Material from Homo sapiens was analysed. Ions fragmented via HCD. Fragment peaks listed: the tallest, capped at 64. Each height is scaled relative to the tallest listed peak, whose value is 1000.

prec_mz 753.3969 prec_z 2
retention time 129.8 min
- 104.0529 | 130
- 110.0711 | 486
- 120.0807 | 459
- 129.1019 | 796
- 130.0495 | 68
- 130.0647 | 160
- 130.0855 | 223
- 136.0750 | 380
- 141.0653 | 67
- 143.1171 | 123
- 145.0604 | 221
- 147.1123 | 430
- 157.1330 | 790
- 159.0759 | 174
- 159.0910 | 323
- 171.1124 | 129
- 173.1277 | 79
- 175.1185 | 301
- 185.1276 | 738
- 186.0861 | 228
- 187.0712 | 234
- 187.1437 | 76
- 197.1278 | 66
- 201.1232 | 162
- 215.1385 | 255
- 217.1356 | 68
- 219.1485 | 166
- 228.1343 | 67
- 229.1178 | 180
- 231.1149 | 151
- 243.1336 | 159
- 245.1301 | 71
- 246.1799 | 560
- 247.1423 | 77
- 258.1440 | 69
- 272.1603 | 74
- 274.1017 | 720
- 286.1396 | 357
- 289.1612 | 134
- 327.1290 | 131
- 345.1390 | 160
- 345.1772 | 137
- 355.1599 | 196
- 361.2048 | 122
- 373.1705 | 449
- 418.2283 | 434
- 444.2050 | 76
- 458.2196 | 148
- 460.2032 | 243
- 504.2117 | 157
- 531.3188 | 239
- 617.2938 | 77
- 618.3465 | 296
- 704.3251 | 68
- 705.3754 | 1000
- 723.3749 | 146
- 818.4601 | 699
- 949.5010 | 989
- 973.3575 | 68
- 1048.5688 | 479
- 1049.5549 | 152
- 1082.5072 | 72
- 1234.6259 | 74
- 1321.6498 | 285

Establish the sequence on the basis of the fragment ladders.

Neutral mass 1504.779 Da (precursor m/z 753.3969, 2+).

Starting from water plus a proton (19.018), the y series reads from the C-terminus:
y1 147.1123: +128.0945 = K
y2 246.1799: +99.0676 = V
y3 361.2048: +115.0249 = D
y4 418.2283: +57.0235 = G
y5 531.3188: +113.0905 = L/I
y6 618.3465: +87.0277 = S
y7 705.3754: +87.0289 = S
y8 818.4601: +113.0847 = L/I
y9 949.5010: +131.0409 = M
y10 1048.5688: +99.0678 = V
y12 1234.6259: +186.0571 = maybe A + D, or E + G; order not shown
y13 1321.6498: +87.0239 = S
Final y -> MH+: 184.14 = maybe A + L/I; order not shown

In the b series, reading runs from the N-terminus and begins at a proton (1.007):
b2 185.1276: +184.1203 = maybe A + L/I; order not shown
b3 272.1603: +87.0327 = S
b5 458.2196: +186.0593 = maybe A + D, or E + G; order not shown

These singly charged ions give only part of the sequence: [184.1203]S[186.0593]VMLSSLGDVK. Read L as L or I.

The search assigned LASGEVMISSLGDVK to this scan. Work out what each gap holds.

Gap 184.1203 -> LA (184.121)
Gap 186.0593 -> GE (186.064)
The peptide's calculated mass is 1504.781 Da.

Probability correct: 99%
Annotated peaks: M immonium 104.0529 | y1-H2O 129.1019 | y1-NH3 130.0855 | internal AS-H2O 141.0653 | internal LG-CO 143.1171 | internal SG 145.0604 | y1 147.1123 | a2 157.1330 | internal AS 159.0759 | internal LG 171.1124 | internal IS-CO 173.1277 | b2 185.1276 | internal GE 187.0712 | internal IS 201.1232 | internal MI-CO 217.1356 | internal EV 229.1178 | internal VM 231.1149 | internal MI 245.1301 | y2 246.1799 | internal SLG 258.1440 | b3 272.1603 | internal SGE 274.1017 | internal GEV 286.1396 | internal ASGE 345.1390 | internal SSLG 345.1772 | y3 361.2048 | internal SGEV 373.1705 | y4 418.2283 | b5 458.2196 | y5 531.3188 | y6 618.3465 | y7 705.3754 | y8 818.4601 | y9 949.5010 | y10 1048.5688 | y12 1234.6259 | y13 1321.6498